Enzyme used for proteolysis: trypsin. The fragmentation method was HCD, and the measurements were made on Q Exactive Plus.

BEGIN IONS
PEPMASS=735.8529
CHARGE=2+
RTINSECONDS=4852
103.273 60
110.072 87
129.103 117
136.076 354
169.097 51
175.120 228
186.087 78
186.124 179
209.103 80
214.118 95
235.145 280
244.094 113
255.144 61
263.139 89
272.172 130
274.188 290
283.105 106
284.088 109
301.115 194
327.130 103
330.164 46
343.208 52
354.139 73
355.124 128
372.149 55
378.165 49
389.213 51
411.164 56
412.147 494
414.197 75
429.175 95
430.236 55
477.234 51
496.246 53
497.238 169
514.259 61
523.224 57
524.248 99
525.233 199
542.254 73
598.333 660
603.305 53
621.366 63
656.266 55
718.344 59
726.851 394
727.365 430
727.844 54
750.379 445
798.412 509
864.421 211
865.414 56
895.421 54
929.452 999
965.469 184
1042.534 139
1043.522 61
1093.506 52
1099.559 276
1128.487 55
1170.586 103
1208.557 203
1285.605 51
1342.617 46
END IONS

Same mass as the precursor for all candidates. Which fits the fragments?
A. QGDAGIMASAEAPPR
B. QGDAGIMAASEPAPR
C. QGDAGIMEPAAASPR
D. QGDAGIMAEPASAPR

It's D: QGDAGIMAEPASAPR. Matched b and y ions per candidate: 15 for A, 17 for B, 15 for C and 19 for D.

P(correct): 90%
Interpreted peaks:
169.10,internal-PA
175.12,y_1
186.09,b_2
244.09,internal-GDA
255.14,y_2-NH3
272.17,y_2
283.11,b_3-H2O
284.09,b_3-NH3
301.12,b_3
343.21,y_3
354.14,b_4-H2O
355.12,b_4-NH3
372.15,b_4
411.16,b_5-H2O
412.15,b_5-NH3
429.18,b_5
430.24,y_4
514.26,a_6
524.25,b_6-H2O
525.23,b_6-NH3
542.25,b_6
598.33,y_6
656.27,b_7-NH3
726.85,prec-H2O++
727.37,y_7
798.41,y_8
929.45,y_9
1042.53,y_10
1099.56,y_11
1128.49,b_12
1170.59,y_12
1285.61,y_13
1342.62,y_14